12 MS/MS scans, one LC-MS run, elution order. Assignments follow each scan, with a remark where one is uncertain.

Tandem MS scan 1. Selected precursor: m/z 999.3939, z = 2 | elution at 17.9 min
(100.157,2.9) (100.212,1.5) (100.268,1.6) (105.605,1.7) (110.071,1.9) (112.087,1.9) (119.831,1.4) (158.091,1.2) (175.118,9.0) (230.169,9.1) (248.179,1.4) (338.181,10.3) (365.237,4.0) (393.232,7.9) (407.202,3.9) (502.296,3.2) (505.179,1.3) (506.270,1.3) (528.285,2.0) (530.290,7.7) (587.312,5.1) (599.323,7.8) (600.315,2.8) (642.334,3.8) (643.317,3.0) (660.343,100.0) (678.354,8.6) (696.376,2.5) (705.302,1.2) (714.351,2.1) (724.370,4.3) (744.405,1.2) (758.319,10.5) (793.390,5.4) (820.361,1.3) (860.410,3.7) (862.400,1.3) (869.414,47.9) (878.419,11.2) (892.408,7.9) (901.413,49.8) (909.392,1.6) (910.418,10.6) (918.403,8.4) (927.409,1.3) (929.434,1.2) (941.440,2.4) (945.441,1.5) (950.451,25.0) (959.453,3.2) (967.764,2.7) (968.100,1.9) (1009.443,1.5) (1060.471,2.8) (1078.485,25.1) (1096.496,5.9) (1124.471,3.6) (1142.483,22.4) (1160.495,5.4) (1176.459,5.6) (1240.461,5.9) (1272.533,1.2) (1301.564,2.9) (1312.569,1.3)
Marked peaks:
175.118 → y1 +R
338.181 → y2 +Y
505.179 → y3 +S[+79.9663]
758.319 → y6 +PGV
393.232 → b1 +[+229.1629]-Y
530.290 → b2 +H
587.312 → b3 +G
724.370 → b4 +H
1240.461 → b8
158.091 → y1-NH3
407.202 → y3-H3PO4
506.270 → y4-H3PO4
660.343 → y6-H3PO4
862.400 → y8-H3PO4
1009.443 → y9-H3PO4
793.390 → b5-H3PO4
1142.483 → b8-H3PO4
1176.459 → b8-CH4SO
365.237 → a1
502.296 → a2
696.376 → a4
110.071 → imm(H)
112.087 → imm(R-NH3)
230.169 → tag ion
Sequence: [+229.1629]-YHGHS[+79.9663]M[+15.9949]SDPGVS[+79.9663]YR
Chance of being right: 0.99
Modifications: a TMT 6/10/11-plex tag on the N-terminus, phosphorylation on S5, oxidation on M6 and phosphorylation on S12 | Observed mass: 1996.773 Da

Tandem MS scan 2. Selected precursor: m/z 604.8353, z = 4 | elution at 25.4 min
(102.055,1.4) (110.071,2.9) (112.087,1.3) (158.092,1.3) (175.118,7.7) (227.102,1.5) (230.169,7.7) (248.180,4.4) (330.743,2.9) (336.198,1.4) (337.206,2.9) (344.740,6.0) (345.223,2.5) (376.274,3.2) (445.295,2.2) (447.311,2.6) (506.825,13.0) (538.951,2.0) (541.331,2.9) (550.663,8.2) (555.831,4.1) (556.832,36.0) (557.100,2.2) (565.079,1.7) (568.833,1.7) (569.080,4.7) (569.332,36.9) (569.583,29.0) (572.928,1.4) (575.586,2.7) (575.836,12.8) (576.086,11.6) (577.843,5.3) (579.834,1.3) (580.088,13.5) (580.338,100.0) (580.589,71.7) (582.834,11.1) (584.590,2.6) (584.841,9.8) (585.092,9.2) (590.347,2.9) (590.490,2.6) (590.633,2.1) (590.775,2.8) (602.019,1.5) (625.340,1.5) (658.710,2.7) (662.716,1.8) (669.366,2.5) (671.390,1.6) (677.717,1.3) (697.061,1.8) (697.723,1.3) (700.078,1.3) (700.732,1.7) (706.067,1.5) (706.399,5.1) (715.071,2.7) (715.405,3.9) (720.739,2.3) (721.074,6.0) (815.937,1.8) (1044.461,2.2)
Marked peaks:
175.118 → y1 +R
345.223 → y3 +GL
344.740 → b2^2+ +[+229.1629]-TK[+229.1629]
582.834 → b6^2+
550.663 → b8^3+ +QK[+229.1629]
602.019 → b10^3+ +PG
158.092 → y1-NH3
669.366 → y7-H3PO4
577.843 → y9-H3PO4^2+
815.937 → y13-H3PO4^2+
580.338 → precursor-H3PO4^4+
112.087 → imm(R-NH3)
230.169 → tag ion
580.589 → precursor-H3PO4^4+ M+1
Sequence: [+229.1629]-TK[+229.1629]PYTDQK[+229.1629]PGTS[+79.9663]GLR
Chance of being right: 0.60
Other candidates: [+229.1629]-TK[+229.1629]PYTDQK[+229.1629]PGT[+79.9663]SGLR, probability 0.30
Localization is not certain.
Observed mass: 2415.312 Da

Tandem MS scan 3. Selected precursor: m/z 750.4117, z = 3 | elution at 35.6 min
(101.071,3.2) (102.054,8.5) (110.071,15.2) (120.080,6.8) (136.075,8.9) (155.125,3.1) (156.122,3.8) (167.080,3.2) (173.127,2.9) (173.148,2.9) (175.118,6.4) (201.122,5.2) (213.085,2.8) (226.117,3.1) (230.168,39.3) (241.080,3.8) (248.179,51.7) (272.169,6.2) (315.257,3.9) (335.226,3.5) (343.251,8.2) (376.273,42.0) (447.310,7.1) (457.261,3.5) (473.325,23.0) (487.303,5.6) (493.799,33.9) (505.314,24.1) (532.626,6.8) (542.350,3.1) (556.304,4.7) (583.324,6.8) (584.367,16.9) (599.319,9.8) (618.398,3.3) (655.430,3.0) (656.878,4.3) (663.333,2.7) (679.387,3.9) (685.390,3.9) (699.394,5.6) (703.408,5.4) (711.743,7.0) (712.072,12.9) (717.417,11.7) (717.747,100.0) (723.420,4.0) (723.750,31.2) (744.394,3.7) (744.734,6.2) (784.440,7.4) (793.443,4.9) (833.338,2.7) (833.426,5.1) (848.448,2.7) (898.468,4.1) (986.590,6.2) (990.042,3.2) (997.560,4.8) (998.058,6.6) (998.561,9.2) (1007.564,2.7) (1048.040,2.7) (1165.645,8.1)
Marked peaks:
376.273 → y1 +K[+229.1629]
447.310 → y2 +A
584.367 → y3 +H
699.394 → y4 +D
1165.645 → y8
583.324 → y8^2+
343.251 → b1 +[+229.1629]-L
833.426 → b12^2+
986.590 → b7-H3PO4
493.799 → b7-H3PO4^2+
784.440 → b12-H3PO4^2+
315.257 → a1
717.747 → precursor-H3PO4^3+
744.734 → precursor-NH3^3+
226.117 → int. PQ
101.071 → imm(Q)
110.071 → imm(H)
120.080 → imm(F)
230.168 → tag ion
Sequence: [+229.1629]-LFTIRGS[+79.9663]PQQIDHAK[+229.1629]
Chance of being right: 0.80
Other candidates: [+229.1629]-LFT[+79.9663]IRGSPQQIDHAK[+229.1629], probability 0.05
Localization is not certain.
Observed mass: 2248.213 Da

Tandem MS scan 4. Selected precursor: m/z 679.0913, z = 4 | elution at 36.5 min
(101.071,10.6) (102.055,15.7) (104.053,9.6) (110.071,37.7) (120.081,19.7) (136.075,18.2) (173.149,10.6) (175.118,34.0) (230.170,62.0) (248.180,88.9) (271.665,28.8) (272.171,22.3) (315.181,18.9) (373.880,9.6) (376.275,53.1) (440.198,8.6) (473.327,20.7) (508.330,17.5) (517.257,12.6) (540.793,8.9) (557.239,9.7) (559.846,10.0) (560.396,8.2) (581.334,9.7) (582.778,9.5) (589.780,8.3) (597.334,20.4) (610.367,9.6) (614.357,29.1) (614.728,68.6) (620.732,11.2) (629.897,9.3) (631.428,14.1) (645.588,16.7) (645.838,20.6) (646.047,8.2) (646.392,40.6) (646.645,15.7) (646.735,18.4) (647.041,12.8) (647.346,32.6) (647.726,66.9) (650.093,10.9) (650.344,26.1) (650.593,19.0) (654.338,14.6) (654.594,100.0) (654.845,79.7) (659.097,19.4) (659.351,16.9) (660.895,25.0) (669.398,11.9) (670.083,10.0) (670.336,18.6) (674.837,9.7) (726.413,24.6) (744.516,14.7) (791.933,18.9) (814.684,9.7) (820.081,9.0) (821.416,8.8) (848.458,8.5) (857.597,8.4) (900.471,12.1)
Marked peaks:
175.118 → y1 +R
614.357 → y6
559.846 → y8^2+ +FK[+229.1629]
610.367 → y9^2+ +T
660.895 → y10^2+ +T
726.413 → y11^2+ +M
791.933 → y12^2+ +M
597.334 → y6-NH3
271.665 → b3-H3PO4^2+
517.257 → b8-H3PO4^2+
557.239 → b8-H2O^2+
582.778 → b9-H3PO4^2+
654.594 → precursor-H3PO4^4+
674.837 → precursor-NH3^4+
102.055 → imm(E)
104.053 → imm(M)
120.081 → imm(F)
230.170 → tag ion
654.845 → precursor-H3PO4^4+ M+1
Sequence: [+229.1629]-RSS[+79.9663]SSTSEMMTTFK[+229.1629]PALSAR
Chance of being right: 0.50
Other candidates: [+229.1629]-RS[+79.9663]SSSTSEMMTTFK[+229.1629]PALSAR, probability 0.30; [+229.1629]-RSSS[+79.9663]STSEMMTTFK[+229.1629]PALSAR, probability 0.10
Localization is not certain.
Observed mass: 2712.336 Da

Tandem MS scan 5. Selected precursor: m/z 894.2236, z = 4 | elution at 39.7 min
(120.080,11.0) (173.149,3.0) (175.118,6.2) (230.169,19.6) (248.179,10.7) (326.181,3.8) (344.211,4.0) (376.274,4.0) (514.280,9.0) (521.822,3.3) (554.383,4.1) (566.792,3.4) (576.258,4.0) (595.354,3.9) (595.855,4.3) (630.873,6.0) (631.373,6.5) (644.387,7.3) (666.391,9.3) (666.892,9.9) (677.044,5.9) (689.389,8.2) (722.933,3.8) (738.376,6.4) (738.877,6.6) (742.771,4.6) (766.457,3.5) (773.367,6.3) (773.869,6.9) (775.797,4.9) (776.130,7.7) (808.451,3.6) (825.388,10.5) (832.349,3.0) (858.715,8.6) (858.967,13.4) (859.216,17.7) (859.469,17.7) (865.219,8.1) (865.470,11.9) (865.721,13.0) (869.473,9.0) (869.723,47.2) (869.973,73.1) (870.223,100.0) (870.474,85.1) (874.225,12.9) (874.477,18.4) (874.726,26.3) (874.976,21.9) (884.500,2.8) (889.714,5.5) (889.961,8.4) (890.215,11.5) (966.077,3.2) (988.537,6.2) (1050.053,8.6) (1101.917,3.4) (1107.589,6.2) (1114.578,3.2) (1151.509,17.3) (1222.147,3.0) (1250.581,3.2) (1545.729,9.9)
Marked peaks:
175.118 → y1 +R
825.388 → y7
1151.509 → y10 +PND
576.258 → y10^2+
1250.581 → y11 +V
1545.729 → y14 +PPT
773.367 → y14^2+
1050.053 → y17^2+ +PVK[+229.1629]
1114.578 → y18^2+ +E
344.211 → b1 +[+229.1629]-N
566.792 → b5^2+
738.376 → b8^2+ +TLE
677.044 → b11^3+ +PVK[+229.1629]
808.451 → b15^3+
326.181 → y3-NH3
514.280 → b3-H3PO4
689.389 → b8-H3PO4^2+
966.077 → b11-H3PO4^2+
869.723 → precursor-H3PO4^4+
889.714 → precursor-H2O^4+
889.961 → precursor-NH3^4+
554.383 → int. PVK[+229.1629]
230.169 → tag ion
738.877 → b8^2+ M+1
773.869 → y14^2+ M+1
869.973 → precursor-H3PO4^4+ M+1
870.223 → precursor-H3PO4^4+ M+2
870.474 → precursor-H3PO4^4+ M+3
890.215 → precursor-NH3^4+ M+1
Sequence: [+229.1629]-NTS[+79.9663]YK[+229.1629]TLEPVK[+229.1629]PPTVPNDYMTSPAR
Chance of being right: 0.50
Other candidates: [+229.1629]-NT[+79.9663]SYK[+229.1629]TLEPVK[+229.1629]PPTVPNDYMTSPAR, probability 0.35
Localization is not certain.
Observed mass: 3572.865 Da

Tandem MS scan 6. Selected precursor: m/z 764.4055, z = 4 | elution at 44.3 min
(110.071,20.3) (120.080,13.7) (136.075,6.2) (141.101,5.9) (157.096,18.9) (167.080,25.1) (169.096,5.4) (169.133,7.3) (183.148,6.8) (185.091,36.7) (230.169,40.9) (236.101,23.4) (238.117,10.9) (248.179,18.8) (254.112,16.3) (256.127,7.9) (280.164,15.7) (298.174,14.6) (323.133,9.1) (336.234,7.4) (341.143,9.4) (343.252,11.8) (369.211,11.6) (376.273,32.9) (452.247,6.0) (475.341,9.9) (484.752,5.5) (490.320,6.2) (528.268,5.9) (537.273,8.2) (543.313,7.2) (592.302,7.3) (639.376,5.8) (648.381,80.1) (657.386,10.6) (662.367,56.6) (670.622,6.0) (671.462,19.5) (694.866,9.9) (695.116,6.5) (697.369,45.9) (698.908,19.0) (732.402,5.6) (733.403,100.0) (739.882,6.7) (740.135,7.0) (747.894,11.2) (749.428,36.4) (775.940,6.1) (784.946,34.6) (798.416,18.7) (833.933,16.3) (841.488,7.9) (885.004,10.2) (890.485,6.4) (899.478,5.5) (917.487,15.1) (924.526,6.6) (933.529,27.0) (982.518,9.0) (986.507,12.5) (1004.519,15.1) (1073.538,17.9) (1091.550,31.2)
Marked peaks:
376.273 → y1 +K[+229.1629]
592.302 → y8^2+
697.369 → y10^2+ +PL
747.894 → y11^2+ +T
798.416 → y12^2+ +T
833.933 → y13^2+ +A
982.518 → y16^2+ +PSL
343.252 → b1 +[+229.1629]-I
490.320 → b2 +F
662.367 → b4 +GD
733.403 → b5 +A
917.487 → b7 +PS
1004.519 → b8 +S
1091.550 → b9 +S
543.313 → y8-H3PO4^2+
648.381 → y10-H3PO4^2+
698.908 → y11-H3PO4^2+
749.428 → y12-H3PO4^2+
784.946 → y13-H3PO4^2+
841.488 → y14-H3PO4^2+
885.004 → y15-H3PO4^2+
933.529 → y16-H3PO4^2+
899.478 → b7-H2O
986.507 → b8-H2O
1073.538 → b9-H2O
141.101 → int. AP-CO
157.096 → int. PS-CO
167.080 → int. PS-H2O
169.096 → int. AP
185.091 → int. PS
238.117 → int. APS-H2O
256.127 → int. APS
280.164 → int. PSL-H2O
298.174 → int. PSL
341.143 → int. GDAP
369.211 → int. PSLA
120.080 → imm(F)
230.169 → tag ion
Sequence: [+229.1629]-IFGDAPSSSPSLATTPLSAPTRQS[+79.9663]K[+229.1629]
Chance of being right: 0.65
Other candidates: [+229.1629]-IFGDAPSSSPSLATTPLS[+79.9663]APTRQSK[+229.1629], probability 0.25; [+229.1629]-IFGDAPSSSPSLATTPLSAPT[+79.9663]RQSK[+229.1629], probability 0.10
Localization is not certain.
Observed mass: 3053.593 Da

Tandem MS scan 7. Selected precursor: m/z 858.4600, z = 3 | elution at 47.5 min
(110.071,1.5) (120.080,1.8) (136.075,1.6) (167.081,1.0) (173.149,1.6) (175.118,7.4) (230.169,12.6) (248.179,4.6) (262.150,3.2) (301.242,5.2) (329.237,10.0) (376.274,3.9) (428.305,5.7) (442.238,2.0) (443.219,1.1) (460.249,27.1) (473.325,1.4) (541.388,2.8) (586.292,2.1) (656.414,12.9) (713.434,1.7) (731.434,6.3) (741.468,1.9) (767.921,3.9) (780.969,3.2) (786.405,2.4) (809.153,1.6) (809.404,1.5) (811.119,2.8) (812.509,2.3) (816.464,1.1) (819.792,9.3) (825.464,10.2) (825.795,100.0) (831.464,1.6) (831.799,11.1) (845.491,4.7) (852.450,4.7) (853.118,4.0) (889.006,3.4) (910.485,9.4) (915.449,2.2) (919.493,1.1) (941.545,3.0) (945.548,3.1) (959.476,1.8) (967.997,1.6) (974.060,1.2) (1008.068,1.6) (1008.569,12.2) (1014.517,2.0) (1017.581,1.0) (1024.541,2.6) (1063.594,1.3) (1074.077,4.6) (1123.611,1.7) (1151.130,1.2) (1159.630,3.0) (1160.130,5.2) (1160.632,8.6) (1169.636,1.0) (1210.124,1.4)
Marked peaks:
175.118 → y1 +R
262.150 → y2 +S
460.249 → y4 +PT
959.476 → y15^2+
329.237 → b1 +[+229.1629]-V
428.305 → b2 +V
541.388 → b3 +L
656.414 → b4 +D
713.434 → b5 +G
812.509 → b6 +V
941.545 → b7 +E
731.434 → b9^2+ +YK[+229.1629]
780.969 → b10^2+ +V
845.491 → b11^2+ +E
889.006 → b12^2+ +S
945.548 → b13^2+ +L
974.060 → b14^2+ +G
442.238 → y4-H2O
443.219 → y4-NH3
586.292 → y6-H3PO4
786.405 → y8-H3PO4
915.449 → y9-H3PO4
1014.517 → y10-H3PO4
767.921 → y12-H3PO4^2+
910.485 → y15-H3PO4^2+
967.997 → y16-H3PO4^2+
1024.541 → y17-H3PO4^2+
1074.077 → y18-H3PO4^2+
1008.569 → b15-H3PO4^2+
1151.130 → b18-H3PO4^2+
301.242 → a1
825.795 → precursor-H3PO4^3+
852.450 → precursor-H2O^3+
136.075 → imm(Y)
230.169 → tag ion
Sequence: [+229.1629]-VVLDGVEYK[+229.1629]VESLGS[+79.9663]PTSR
Chance of being right: 0.99
Modifications: a TMT 6/10/11-plex tag on the N-terminus, a TMT 6/10/11-plex tag on K9 and phosphorylation on S15 | Observed mass: 2572.358 Da

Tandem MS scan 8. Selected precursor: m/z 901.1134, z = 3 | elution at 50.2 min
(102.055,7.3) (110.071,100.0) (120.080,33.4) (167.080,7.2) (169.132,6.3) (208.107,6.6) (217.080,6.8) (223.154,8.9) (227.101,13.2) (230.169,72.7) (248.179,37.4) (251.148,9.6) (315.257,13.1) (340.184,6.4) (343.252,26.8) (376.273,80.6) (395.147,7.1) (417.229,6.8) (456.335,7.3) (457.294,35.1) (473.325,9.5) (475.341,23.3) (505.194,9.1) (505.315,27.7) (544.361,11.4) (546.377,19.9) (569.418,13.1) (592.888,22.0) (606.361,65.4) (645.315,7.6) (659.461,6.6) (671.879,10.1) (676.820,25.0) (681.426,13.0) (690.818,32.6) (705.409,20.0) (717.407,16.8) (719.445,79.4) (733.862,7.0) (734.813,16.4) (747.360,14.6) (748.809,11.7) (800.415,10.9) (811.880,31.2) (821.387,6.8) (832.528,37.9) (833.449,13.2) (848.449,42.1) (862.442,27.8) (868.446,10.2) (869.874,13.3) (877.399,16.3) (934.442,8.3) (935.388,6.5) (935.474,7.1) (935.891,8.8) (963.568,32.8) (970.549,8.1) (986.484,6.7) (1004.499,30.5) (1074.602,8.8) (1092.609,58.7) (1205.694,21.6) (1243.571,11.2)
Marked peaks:
376.273 → y1 +K[+229.1629]
505.315 → y2 +E
606.361 → y3 +T
719.445 → y4 +L
832.528 → y5 +I
963.568 → y6 +M
1092.609 → y7 +E
1205.694 → y8 +I
671.879 → y9^2+ +H
800.415 → y11^2+ +PC[+57.0215]
343.252 → b1 +[+229.1629]-I
457.294 → b2 +N
717.407 → b4 +PY
848.449 → b5 +M
935.474 → b6 +S
748.809 → b10^2+
869.874 → b12^2+ +IE
935.388 → b13^2+ +M
1074.602 → y7-H2O
1004.499 → b7-H3PO4
315.257 → a1
868.446 → precursor-H3PO4^3+
223.154 → int. HI-CO
251.148 → int. HI
395.147 → int. PC[+57.0215]H
102.055 → imm(E)
110.071 → imm(H)
230.169 → tag ion
935.891 → b13^2+ M+1
Sequence: [+229.1629]-INPYMSS[+79.9663]PC[+57.0215]HIEMILTEK[+229.1629]
Chance of being right: 0.98
Modifications: a TMT 6/10/11-plex tag on the N-terminus, phosphorylation on S7, carbamidomethylation on C9 and a TMT 6/10/11-plex tag on K18 | Observed mass: 2700.318 Da

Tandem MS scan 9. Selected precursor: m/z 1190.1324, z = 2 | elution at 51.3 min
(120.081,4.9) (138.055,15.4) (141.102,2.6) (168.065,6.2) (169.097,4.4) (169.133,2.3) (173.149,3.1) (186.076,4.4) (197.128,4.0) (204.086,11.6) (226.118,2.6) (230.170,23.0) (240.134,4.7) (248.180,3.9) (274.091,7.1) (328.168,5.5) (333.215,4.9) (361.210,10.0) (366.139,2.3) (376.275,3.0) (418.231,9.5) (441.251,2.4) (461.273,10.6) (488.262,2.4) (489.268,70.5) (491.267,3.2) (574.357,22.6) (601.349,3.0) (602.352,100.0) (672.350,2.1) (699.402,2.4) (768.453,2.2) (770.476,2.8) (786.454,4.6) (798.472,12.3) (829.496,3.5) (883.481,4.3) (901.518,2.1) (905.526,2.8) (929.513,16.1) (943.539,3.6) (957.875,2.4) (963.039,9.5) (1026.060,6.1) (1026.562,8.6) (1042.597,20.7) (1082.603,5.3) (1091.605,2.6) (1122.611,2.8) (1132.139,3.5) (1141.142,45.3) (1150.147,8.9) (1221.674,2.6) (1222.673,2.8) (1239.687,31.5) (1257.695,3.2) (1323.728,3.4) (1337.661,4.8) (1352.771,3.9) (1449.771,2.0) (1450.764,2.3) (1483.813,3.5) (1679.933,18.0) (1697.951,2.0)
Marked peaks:
1337.661 → y10
361.210 → b1 +[+229.1629]-M
418.231 → b2 +G
489.268 → b3 +A
602.352 → b4 +I
699.402 → b5 +P
798.472 → b6 +V
929.513 → b7 +M
1042.597 → b8 +I
905.526 → b13^2+
963.039 → b14^2+ +D
829.496 → y6-H3PO4
943.539 → y7-H3PO4
1239.687 → y10-H3PO4
1352.771 → y11-H3PO4
1483.813 → y12-H3PO4
1679.933 → y14-H3PO4
1026.060 → b16-H3PO4^2+
1082.603 → b17-H3PO4^2+
333.215 → a1
461.273 → a3
574.357 → a4
770.476 → a6
901.518 → a7
1141.142 → precursor-H3PO4^2+
141.102 → int. PA-CO
169.097 → int. PA
169.133 → int. PV-CO
197.128 → int. PV
328.168 → int. PVM
441.251 → int. IPVM
768.453 → int. PAQNK[+229.1629]
883.481 → int. PAQNK[+229.1629]D
230.170 → tag ion
1026.562 → b16-H3PO4^2+ M+1
Sequence: [+229.1629]-MGAIPVMIPAQNK[+229.1629]DGS[+79.9663]IV
Chance of being right: 0.99
Modifications: a TMT 6/10/11-plex tag on the N-terminus, a TMT 6/10/11-plex tag on K13 and phosphorylation on S16 | Observed mass: 2378.250 Da

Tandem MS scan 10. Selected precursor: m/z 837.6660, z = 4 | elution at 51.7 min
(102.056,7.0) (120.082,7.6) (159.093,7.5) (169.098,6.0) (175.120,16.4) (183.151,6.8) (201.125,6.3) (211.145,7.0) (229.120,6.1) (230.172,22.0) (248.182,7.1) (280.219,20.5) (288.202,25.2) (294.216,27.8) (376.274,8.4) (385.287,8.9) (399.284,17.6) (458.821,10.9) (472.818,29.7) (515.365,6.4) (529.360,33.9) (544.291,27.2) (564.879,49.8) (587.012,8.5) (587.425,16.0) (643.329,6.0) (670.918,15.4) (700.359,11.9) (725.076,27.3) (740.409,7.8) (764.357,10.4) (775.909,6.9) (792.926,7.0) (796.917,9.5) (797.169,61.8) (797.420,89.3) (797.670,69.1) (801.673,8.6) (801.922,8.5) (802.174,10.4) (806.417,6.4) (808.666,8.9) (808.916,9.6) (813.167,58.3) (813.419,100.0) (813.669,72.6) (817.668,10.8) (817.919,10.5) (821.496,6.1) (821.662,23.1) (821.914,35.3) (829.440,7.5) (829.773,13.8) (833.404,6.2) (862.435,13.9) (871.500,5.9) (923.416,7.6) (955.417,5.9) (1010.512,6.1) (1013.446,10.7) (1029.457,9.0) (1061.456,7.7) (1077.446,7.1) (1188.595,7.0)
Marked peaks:
175.120 → y1 +R
288.202 → y2 +L
764.357 → y6
587.425 → b1 +[+229.1629]-K[+229.1629]
294.216 → b1^2+
399.284 → b3^2+ +PL
472.818 → b4^2+ +F
529.360 → b5^2+ +L
564.879 → b6^2+ +A
670.918 → b8^2+ +PD
587.012 → b11^3+ +FDR
725.076 → b14^3+ +WLD
700.359 → y6-CH4SO
1077.446 → y9-H3PO4
955.417 → y15-H3PO4^2+
1061.456 → y17-H3PO4^2+
871.500 → b11-NH3^2+
813.167 → precursor-H3PO4^4+
821.662 → precursor-CH4SO^4+
833.404 → precursor-NH3^4+
120.082 → imm(F)
159.093 → imm(W)
230.172 → tag ion
813.419 → precursor-H3PO4^4+ M+1
813.669 → precursor-H3PO4^4+ M+2
821.914 → precursor-CH4SO^4+ M+1
Sequence: [+229.1629]-K[+229.1629]PLFLAPDFDRWLDES[+79.9663]DAEM[+15.9949]ELR
Chance of being right: 0.99
Modifications: a TMT 6/10/11-plex tag on the N-terminus, a TMT 6/10/11-plex tag on K1, phosphorylation on S16 and oxidation on M20 | Observed mass: 3346.635 Da

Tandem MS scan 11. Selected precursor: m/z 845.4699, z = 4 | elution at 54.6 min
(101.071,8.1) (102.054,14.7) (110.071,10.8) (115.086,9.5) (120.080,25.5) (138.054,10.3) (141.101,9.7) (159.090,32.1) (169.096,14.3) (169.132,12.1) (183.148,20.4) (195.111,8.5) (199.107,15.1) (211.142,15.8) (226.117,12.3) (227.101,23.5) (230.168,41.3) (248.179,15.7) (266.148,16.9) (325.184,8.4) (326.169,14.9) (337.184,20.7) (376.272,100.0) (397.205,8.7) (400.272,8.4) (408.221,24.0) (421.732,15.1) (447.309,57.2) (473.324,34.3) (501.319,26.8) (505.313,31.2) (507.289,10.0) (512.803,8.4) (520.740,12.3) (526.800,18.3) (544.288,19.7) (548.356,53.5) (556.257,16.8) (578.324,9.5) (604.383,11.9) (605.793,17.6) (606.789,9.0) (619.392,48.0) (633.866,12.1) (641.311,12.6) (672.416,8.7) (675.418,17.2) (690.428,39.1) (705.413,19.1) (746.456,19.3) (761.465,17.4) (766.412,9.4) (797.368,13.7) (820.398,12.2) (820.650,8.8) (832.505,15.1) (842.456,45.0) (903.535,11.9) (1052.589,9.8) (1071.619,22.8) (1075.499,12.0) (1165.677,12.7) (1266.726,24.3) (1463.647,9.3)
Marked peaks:
376.272 → y1 +K[+229.1629]
447.309 → y2 +A
548.356 → y3 +T
619.392 → y4 +A
690.428 → y5 +A
761.465 → y6 +A
832.505 → y7 +A
903.535 → y8 +A
705.413 → y14^2+
400.272 → b2 +[+229.1629]-AV
501.319 → b3 +T
842.456 → b6 +PPM[+15.9949]
1052.589 → b8 +PL
1165.677 → b9 +L
1266.726 → b10 +T
672.416 → y5-H2O
473.324 → a3
141.101 → int. PA-CO
169.096 → int. PA
183.148 → int. PL-CO
195.111 → int. PP
199.107 → int. TP
211.142 → int. PL
266.148 → int. PPA
325.184 → int. PGGL
337.184 → int. PPAA
408.221 → int. PPAAA
507.289 → int. PPAAAV
230.168 → tag ion
Sequence: [+229.1629]-AVTPPM[+15.9949]PLLTPTT[+79.9663]PGGLPPAAAVAAAAATAK[+229.1629]
Chance of being right: 0.80
Other candidates: [+229.1629]-AVTPPM[+15.9949]PLLTPT[+79.9663]TPGGLPPAAAVAAAAATAK[+229.1629], probability 0.20
Localization is not certain.
Observed mass: 3377.850 Da

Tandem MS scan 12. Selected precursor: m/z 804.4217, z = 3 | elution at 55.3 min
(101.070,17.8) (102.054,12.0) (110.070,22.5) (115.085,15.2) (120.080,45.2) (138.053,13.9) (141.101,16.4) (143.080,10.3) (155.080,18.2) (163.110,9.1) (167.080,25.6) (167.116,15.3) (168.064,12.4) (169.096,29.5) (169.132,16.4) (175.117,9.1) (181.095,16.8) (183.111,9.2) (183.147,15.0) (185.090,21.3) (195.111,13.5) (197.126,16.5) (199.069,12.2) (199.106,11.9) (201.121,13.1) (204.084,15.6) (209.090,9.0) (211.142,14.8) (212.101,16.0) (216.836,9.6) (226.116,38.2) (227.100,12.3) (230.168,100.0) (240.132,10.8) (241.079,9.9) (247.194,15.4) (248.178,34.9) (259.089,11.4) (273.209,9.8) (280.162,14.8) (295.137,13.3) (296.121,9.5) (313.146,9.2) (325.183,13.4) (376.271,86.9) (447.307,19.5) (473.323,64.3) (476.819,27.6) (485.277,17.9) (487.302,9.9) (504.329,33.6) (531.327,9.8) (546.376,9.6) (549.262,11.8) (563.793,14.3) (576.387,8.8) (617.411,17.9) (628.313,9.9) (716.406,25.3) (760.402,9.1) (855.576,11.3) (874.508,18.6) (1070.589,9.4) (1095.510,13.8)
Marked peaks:
376.271 → y1 +K[+229.1629]
504.329 → y2 +Q
617.411 → y3 +L
874.508 → y6 +ADA
1095.510 → b8
487.302 → y2-NH3
101.070 → imm(Q)
102.054 → imm(E)
230.168 → tag ion
Sequence: [+229.1629]-VLNTGS[+79.9663]DVEEALADALQK[+229.1629]
Chance of being right: 0.50
Other candidates: [+229.1629]-VLNT[+79.9663]GSDVEEALADALQK[+229.1629], probability 0.40
Localization is not certain.
Observed mass: 2410.243 Da

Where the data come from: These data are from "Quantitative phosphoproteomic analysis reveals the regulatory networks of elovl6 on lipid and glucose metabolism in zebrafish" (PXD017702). Taxon: Danio rerio. Sample details: material: liver; extract: IMAC phosphopeptide enrichment; tmt mix: wild type and elovl6 knockout livers. The peptides come from proteins digested with trypsin. The fragmentation method was HCD, and the measurements were made on Q Exactive Plus.